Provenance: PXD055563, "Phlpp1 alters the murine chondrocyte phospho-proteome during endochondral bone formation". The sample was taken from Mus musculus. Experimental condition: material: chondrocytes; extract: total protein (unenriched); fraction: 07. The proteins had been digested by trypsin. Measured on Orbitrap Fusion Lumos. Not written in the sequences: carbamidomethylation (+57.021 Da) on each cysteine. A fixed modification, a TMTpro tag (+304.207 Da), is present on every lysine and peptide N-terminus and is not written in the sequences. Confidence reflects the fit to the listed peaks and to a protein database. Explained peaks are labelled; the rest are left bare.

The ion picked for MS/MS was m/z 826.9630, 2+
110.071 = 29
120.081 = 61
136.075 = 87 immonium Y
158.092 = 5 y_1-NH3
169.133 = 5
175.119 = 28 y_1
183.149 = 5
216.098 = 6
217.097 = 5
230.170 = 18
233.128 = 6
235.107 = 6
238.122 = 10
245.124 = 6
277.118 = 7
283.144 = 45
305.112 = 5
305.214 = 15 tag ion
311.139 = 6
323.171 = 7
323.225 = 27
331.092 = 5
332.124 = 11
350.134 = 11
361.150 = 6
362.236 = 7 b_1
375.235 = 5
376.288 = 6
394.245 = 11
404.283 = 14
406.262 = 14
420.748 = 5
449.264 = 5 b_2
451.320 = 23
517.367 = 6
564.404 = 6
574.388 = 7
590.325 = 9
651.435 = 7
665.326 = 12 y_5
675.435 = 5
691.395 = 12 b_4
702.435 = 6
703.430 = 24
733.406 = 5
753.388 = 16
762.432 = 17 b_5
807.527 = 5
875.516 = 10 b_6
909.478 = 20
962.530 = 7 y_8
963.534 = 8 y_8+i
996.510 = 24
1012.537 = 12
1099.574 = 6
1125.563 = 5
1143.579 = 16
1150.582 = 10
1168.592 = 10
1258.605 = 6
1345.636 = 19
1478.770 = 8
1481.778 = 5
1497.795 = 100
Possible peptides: {"GSLEALLPYTER": "very high, 99%"}
PTMs: only the fixed ones
Monoisotopic mass: 1651.9106 Da
Error: +0.5 ppm
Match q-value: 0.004
Protein's organism: Mus musculus
Neutral mass: 1651.911 Da
Residues whose order the peaks leave open: L3-E4, P8-E11